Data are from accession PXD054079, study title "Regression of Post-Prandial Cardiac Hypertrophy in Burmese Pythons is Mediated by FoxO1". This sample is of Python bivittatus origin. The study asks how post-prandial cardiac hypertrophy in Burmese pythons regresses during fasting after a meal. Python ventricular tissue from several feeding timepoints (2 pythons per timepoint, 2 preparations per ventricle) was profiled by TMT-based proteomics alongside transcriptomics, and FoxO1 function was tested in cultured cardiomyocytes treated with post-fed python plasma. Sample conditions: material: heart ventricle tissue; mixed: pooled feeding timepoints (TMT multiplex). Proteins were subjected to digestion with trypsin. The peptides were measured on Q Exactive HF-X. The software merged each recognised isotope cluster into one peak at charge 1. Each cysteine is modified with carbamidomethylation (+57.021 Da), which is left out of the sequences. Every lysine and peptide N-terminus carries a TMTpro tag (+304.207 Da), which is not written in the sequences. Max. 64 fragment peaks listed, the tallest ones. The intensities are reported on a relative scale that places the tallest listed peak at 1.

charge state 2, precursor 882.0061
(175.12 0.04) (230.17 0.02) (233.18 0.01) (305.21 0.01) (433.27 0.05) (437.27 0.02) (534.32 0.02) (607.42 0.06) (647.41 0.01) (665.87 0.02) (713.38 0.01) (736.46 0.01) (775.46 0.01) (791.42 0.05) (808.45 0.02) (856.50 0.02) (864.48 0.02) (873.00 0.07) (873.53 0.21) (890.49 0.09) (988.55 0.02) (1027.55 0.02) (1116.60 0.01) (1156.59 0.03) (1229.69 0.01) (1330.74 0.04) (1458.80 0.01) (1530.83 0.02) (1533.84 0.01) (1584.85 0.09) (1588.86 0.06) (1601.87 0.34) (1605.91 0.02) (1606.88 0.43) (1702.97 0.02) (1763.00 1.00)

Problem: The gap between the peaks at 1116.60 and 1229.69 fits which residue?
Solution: The separation is 113.09, consistent with leucine or isoleucine (L/I) at residue mass 113.08.

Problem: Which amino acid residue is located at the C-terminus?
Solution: It is arginine (R).

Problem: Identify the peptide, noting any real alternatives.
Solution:
- QTIQDHEKR (confident)

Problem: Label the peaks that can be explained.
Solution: y1 at 175.12, whole tag at 305.21, b1 at 433.27, y4(2+) at 437.27, b2 at 534.32, y2 at 607.42, b3 at 647.41, y8(2+) at 665.87, y3 at 736.46, b4 at 775.46, y4-17 at 856.50, precursor-18(2+) at 873.00, y4 at 873.53, b5 at 890.49, y5 at 988.55, b6 at 1027.55, y6 at 1116.60, b7 at 1156.59, y7 at 1229.69, y8 at 1330.74, precursor at 1763.00